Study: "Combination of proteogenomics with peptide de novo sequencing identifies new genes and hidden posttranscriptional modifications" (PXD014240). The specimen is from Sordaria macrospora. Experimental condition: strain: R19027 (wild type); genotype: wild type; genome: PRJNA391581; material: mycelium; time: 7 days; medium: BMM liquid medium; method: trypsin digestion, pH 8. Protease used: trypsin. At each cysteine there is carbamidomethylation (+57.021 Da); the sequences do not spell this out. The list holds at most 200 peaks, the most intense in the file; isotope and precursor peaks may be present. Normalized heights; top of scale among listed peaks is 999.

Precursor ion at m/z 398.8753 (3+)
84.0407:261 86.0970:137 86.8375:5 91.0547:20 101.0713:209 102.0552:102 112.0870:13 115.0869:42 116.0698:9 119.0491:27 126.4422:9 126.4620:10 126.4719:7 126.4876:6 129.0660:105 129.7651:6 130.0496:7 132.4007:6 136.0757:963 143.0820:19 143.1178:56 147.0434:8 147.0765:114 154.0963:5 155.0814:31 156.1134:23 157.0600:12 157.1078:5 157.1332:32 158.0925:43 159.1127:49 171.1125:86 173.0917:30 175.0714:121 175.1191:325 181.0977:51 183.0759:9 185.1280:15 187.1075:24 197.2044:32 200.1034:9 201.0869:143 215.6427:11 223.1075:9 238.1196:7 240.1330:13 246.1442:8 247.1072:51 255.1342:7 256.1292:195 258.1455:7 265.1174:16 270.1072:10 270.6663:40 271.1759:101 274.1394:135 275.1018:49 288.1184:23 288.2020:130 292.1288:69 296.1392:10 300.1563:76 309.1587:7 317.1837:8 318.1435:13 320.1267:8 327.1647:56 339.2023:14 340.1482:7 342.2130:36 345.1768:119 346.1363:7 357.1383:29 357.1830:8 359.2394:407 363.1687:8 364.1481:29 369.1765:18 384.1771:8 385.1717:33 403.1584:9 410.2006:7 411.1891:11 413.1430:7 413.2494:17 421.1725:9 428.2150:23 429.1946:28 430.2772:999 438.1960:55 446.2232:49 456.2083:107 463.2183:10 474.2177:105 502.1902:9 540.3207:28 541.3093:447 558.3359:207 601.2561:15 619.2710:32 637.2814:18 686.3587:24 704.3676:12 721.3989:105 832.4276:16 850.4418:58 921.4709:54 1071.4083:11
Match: SSVAEYQAAIR (very high, 99%)
PTMs: none
Formula: C51H83N15O18
Calculated mass: 1193.6041 Da
Matched intensity: 84%
From protein: tyrosinase (SMACR_01459, A0A8S8ZTB1)
Protein positions: 459-469
Observed mass: 1193.604 Da
Specificity: one end was not made by the enzyme
Residues whose order the peaks leave open: none
Labelled peaks: 430.2772 -> y4 | 136.0757 -> imm(Y) | 541.3093 -> y5-NH3 | 359.2394 -> y3 | 175.1191 -> y1 | 101.0713 -> imm(Q) | 558.3359 -> y5 | 256.1292 -> b3-H2O | 201.0869 -> AE internal | 86.0970 -> imm(L/I) | 274.1394 -> b3 | 288.2020 -> y2 | 175.0714 -> b2 | 345.1768 -> b4 | 147.0765 -> a2 | 456.2083 -> b5-H2O | 721.3989 -> y6 | 474.2177 -> b5 | 102.0552 -> imm(E) | 271.1759 -> y2-NH3 | 171.1125 -> VA internal | 300.1563 -> VAE internal | 292.1288 -> YQ internal | 850.4418 -> y7 | 143.1178 -> VA-CO internal | 327.1647 -> b4-H2O | 921.4709 -> y8 | 446.2232 -> a5 | 159.1127 -> SV-CO internal | 158.0925 -> y1-NH3 | 115.0869 -> AA-CO internal | 342.2130 -> y3-NH3 | 619.2710 -> b6-H2O | 157.1332 -> AI-CO internal | 173.0917 -> AE-CO internal | 364.1481 -> AEY internal | 187.1075 -> SV internal | 143.0820 -> AA internal | 637.2814 -> b6 | 413.2494 -> y4-NH3 | 832.4276 -> y7-H2O | 185.1280 -> AI internal | 112.0870 -> imm(R-NH3) | 240.1330 -> SVA-H2O internal | 704.3676 -> y6-NH3 | 157.0600 -> b2-H2O | 215.6427 -> y4++ | 463.2183 -> VAEY internal | 403.1584 -> EYQ-H2O internal | 421.1725 -> EYQ internal | 200.1034 -> QA internal | 183.0759 -> AE-H2O internal | 363.1687 -> YQA internal | 246.1442 -> a3 | 317.1837 -> a4 | 258.1455 -> SVA internal | 157.1078 -> y1-H2O